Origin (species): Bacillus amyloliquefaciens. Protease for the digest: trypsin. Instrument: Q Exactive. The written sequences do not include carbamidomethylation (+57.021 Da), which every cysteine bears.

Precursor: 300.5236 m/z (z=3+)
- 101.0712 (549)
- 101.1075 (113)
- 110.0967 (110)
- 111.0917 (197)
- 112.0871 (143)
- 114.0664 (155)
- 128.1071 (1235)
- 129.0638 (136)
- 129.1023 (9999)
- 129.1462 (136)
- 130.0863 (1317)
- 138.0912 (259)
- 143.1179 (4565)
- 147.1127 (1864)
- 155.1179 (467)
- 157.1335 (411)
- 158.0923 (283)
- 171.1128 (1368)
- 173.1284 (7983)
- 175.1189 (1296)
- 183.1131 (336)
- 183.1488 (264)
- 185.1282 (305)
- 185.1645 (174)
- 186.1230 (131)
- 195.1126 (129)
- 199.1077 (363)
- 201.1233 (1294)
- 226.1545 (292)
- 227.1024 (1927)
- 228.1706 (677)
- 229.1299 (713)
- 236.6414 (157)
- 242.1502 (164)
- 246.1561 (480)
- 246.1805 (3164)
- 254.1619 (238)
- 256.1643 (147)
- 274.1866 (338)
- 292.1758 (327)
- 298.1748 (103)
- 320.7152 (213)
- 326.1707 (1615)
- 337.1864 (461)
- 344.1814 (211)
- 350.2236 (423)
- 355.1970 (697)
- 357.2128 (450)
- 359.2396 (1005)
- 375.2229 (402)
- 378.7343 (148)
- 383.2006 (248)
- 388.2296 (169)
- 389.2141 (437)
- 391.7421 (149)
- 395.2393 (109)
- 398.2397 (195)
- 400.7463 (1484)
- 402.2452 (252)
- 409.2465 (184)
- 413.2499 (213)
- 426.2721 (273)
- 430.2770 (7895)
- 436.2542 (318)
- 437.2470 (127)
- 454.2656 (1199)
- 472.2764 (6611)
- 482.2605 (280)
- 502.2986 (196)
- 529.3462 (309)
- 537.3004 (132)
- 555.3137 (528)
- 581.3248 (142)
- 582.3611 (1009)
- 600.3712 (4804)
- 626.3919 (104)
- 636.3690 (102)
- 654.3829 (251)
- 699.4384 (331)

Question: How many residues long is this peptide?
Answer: Peptide length = 8 residues.

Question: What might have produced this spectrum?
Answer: VTVKPEVK, probability 0.99

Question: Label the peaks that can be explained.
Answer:
101.1075	imm K
129.1023	y1-18
130.0863	y1-17
147.1127	y1
173.1284	a2
183.1131	b2-18
199.1077	int PE-28
201.1233	b2
226.1545	int KP
227.1024	int PE
228.1706	y2-18
236.6414	y4(2+)
246.1805	y2
292.1758	y5-17(2+)
326.1707	int PEV
337.1864	int KPE-18
350.2236	y6(2+)
355.1970	int KPE
357.2128	y3-18
375.2229	y3
391.7421	y7-18(2+)
400.7463	y7(2+)
426.2721	int TVKP
454.2656	y4-18
472.2764	y4
582.3611	y5-18
600.3712	y5
636.3690	b6-18
654.3829	b6
699.4384	y6

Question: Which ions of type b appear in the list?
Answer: b2 and b6.

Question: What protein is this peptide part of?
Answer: Trigger factor (tig, A0A9Q3LFB9), residues 110 to 117.